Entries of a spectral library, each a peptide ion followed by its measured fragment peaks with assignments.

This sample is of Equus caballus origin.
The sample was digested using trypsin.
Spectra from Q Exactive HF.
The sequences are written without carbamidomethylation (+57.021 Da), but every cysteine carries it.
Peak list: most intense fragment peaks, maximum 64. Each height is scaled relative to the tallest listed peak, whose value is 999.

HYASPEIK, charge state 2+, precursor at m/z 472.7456
[
* 130.086 : 829 [y1-NH3]
* 136.076 : 207 [Y immonium]
* 147.113 : 868 [y1]
* 185.093 : 124 [int(SP)]
* 196.817 : 238
* 196.828 : 695
* 227.102 : 600 [int(PE)]
* 228.113 : 181
* 242.149 : 86
* 260.198 : 771 [y2]
* 273.134 : 999 [a2]
* 284.955 : 114
* 301.130 : 737 [b2]
* 303.761 : 486
* 314.135 : 145 [int(SPE)]
* 325.889 : 90
* 354.156 : 208 [b3-H2O]
* 399.225 : 96
* 436.347 : 103
* 441.188 : 211 [b4-H2O]
* 459.198 : 423 [b4]
* 462.272 : 102
* 486.292 : 213 [y4]
* 499.324 : 91
* 508.124 : 95
* 604.880 : 113
* 657.299 : 112 [a6]
* 685.291 : 351 [b6]
* 807.423 : 108 [y7]
]
Confidence: 0.99

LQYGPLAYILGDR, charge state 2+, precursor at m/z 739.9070
[
* 130.087 : 169
* 131.118 : 622
* 133.061 : 55
* 136.076 : 820 [Y immonium]
* 141.103 : 65
* 143.119 : 70
* 147.113 : 85
* 155.082 : 201 [int(GP)]
* 157.134 : 53
* 158.093 : 57 [y1-NH3]
* 159.092 : 167
* 171.077 : 53
* 173.129 : 118
* 175.120 : 741 [y1]
* 183.113 : 63
* 183.150 : 255 [int(PL-CO)]
* 185.165 : 54
* 186.088 : 52
* 187.072 : 46
* 187.108 : 83
* 187.145 : 57
* 197.129 : 74
* 199.108 : 57
* 199.181 : 74
* 201.124 : 423
* 208.097 : 180
* 211.144 : 81 [int(PL)]
* 212.103 : 58
* 214.118 : 53
* 214.155 : 65 [a2]
* 215.140 : 139
* 216.099 : 67
* 217.082 : 49
* 225.124 : 286 [b2-NH3]
* 229.119 : 68
* 235.108 : 57 [int(AY)]
* 240.171 : 49
* 242.151 : 999 [b2]
* 246.124 : 57
* 247.108 : 59
* 268.166 : 150 [int(GPL)]
* 269.126 : 52
* 272.173 : 131
* 282.182 : 159 [int(PLA)]
* 303.751 : 330
* 315.167 : 45
* 339.203 : 66 [int(GPLA)]
* 347.168 : 69 [y3]
* 404.215 : 48
* 460.250 : 191 [y4]
* 514.268 : 46
* 531.292 : 53
* 573.335 : 211 [y5]
* 628.343 : 311
* 736.400 : 336 [y6]
* 784.455 : 174
* 791.403 : 77
* 807.442 : 271 [y7]
* 920.523 : 55 [y8]
* 1017.578 : 454 [y9]
* 1074.595 : 617 [y10]
* 1237.514 : 53
* 1237.661 : 952 [y11]
* 1348.690 : 53 [y12-NH3]
]
Confidence: 0.99

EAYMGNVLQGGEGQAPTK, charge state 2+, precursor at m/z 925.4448
[
* 136.076 : 999 [Y immonium]
* 138.055 : 305
* 145.098 : 729
* 147.113 : 181 [y1]
* 155.082 : 603
* 163.108 : 517
* 171.077 : 319
* 173.093 : 168 [a2]
* 183.077 : 100 [b2-H2O]
* 199.108 : 199
* 201.088 : 375 [b2]
* 204.087 : 94
* 211.108 : 87
* 214.119 : 101
* 216.135 : 93
* 227.103 : 216
* 228.135 : 189
* 242.114 : 355
* 244.166 : 239
* 248.162 : 87 [y2]
* 268.130 : 204
* 271.141 : 182 [int(GNV)]
* 291.167 : 499
* 303.113 : 97 [int(MGN)]
* 303.750 : 228
* 318.146 : 99
* 325.151 : 179
* 326.172 : 205
* 341.184 : 187
* 345.214 : 933 [y3]
* 346.140 : 209 [b3-H2O]
* 364.150 : 285 [b3]
* 390.235 : 233
* 401.183 : 148
* 416.251 : 413 [y4]
* 441.247 : 84
* 463.231 : 97
* 469.242 : 205
* 505.242 : 95
* 540.324 : 163
* 567.316 : 286
* 568.319 : 455
* 580.271 : 157
* 601.333 : 316 [y6]
* 631.343 : 848
* 653.406 : 169
* 681.401 : 250
* 747.314 : 197 [b7-H2O]
* 787.389 : 178 [y8]
* 805.384 : 249
* 844.419 : 819 [y9]
* 948.476 : 193
* 955.457 : 289 [y10-NH3]
* 972.475 : 265 [y10]
* 1045.532 : 673
* 1065.498 : 214
* 1072.501 : 99
* 1085.563 : 743 [y11]
* 1102.552 : 272
* 1219.579 : 397
* 1270.642 : 99
* 1327.674 : 92
* 1355.693 : 204 [y14]
* 1695.838 : 300
]
Confidence: 0.99

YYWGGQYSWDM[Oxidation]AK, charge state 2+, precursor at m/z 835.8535
[
* 130.066 : 156
* 130.086 : 46 [y1-NH3]
* 132.081 : 111
* 136.076 : 999 [Y immonium]
* 136.085 : 11
* 146.060 : 11
* 147.113 : 37 [y1]
* 159.092 : 845 [W immonium]
* 170.060 : 77
* 186.088 : 17 [int(GQ)]
* 187.087 : 34
* 191.082 : 87
* 200.140 : 17 [y2-H2O]
* 218.151 : 62 [y2]
* 223.107 : 12
* 227.082 : 54
* 243.109 : 37 [int(GGQ)]
* 244.108 : 55 [int(WG)]
* 246.124 : 11 [int(SW-CO)]
* 247.108 : 13
* 256.108 : 12 [int(SW-H2O)]
* 263.069 : 17 [int(DM[Oxidation])]
* 274.118 : 20 [int(SW)]
* 284.103 : 21
* 299.140 : 550 [a2]
* 301.130 : 52 [int(WGG)]
* 301.188 : 89 [y3-CH4SO]
* 303.749 : 49
* 303.770 : 20
* 318.156 : 39
* 322.155 : 53 [int(YW-CO)]
* 327.135 : 103 [b2]
* 334.109 : 12 [int(DM[Oxidation]A)]
* 350.151 : 45 [int(YW)]
* 361.150 : 11
* 365.186 : 110 [y3]
* 378.177 : 13
* 389.146 : 13 [int(SWD)]
* 406.173 : 16 [int(GGQY)]
* 412.162 : 37
* 416.215 : 83 [y4-CH4SO]
* 429.189 : 19 [int(WGGQ)]
* 464.194 : 16 [int(YWGG)]
* 468.194 : 13
* 480.213 : 95 [y4]
* 535.200 : 12
* 547.229 : 37
* 570.237 : 44 [b4]
* 602.294 : 65 [y5-CH4SO]
* 666.294 : 71 [y5]
* 689.327 : 136 [y6-CH4SO]
* 753.325 : 98 [y6]
* 852.392 : 115 [y7-CH4SO]
* 853.385 : 21
* 916.388 : 65 [y7]
* 963.426 : 15
* 1037.473 : 77 [y9-CH4SO]
* 1094.492 : 149 [y10-CH4SO]
* 1101.466 : 43 [y9]
* 1158.492 : 109 [y10]
* 1262.755 : 12
* 1280.569 : 76 [y11-CH4SO]
* 1344.565 : 19 [y11]
* 1471.084 : 11
]
Confidence: 0.99

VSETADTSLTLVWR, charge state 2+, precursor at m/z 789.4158
[
* 130.087 : 211
* 136.076 : 534
* 141.102 : 81
* 143.118 : 87
* 145.098 : 70 [int(TA-CO)]
* 147.113 : 207
* 155.082 : 211 [int(TA-H2O)]
* 158.093 : 104 [y1-NH3]
* 159.092 : 245 [W immonium]
* 159.113 : 243 [a2]
* 169.098 : 431 [b2-H2O]
* 169.134 : 80
* 173.093 : 226 [int(TA)]
* 173.129 : 295 [int(SL-CO)]
* 175.119 : 787 [y1]
* 185.093 : 97
* 186.124 : 77
* 187.108 : 314 [b2]
* 189.087 : 204 [int(TS)]
* 195.077 : 76
* 196.229 : 355
* 197.129 : 72 [int(LT-H2O)]
* 199.072 : 214 [int(SE-H2O)]
* 199.181 : 76
* 201.124 : 351 [int(SL)]
* 204.135 : 275
* 213.087 : 199 [int(ET-H2O)]
* 215.140 : 92 [int(LT)]
* 217.082 : 420 [int(SE)]
* 221.129 : 82
* 231.098 : 104 [int(ET)]
* 242.150 : 109
* 246.157 : 92
* 282.108 : 91
* 284.124 : 96
* 298.140 : 215 [b3-H2O]
* 300.119 : 346 [int(SET-H2O)]
* 303.760 : 250
* 318.131 : 345 [int(SET)]
* 344.172 : 174 [y2-NH3]
* 361.199 : 530 [y2]
* 367.198 : 212
* 371.156 : 246
* 399.190 : 74 [b4-H2O]
* 417.200 : 78 [b4]
* 460.267 : 271 [y3]
* 573.353 : 69 [y4]
* 651.245 : 74
* 674.400 : 483 [y5]
* 741.246 : 82
* 781.396 : 82
* 787.484 : 334 [y6]
* 874.516 : 591 [y7]
* 931.537 : 92
* 975.566 : 999 [y8]
* 1010.565 : 103
* 1072.583 : 170 [y9-H2O]
* 1081.606 : 91
* 1090.591 : 955 [y9]
* 1161.628 : 588 [y10]
* 1262.679 : 544 [y11]
* 1391.714 : 77 [y12]
* 1392.718 : 92 [y12 M+1]
* 1478.752 : 92 [y13]
]
Confidence: 0.99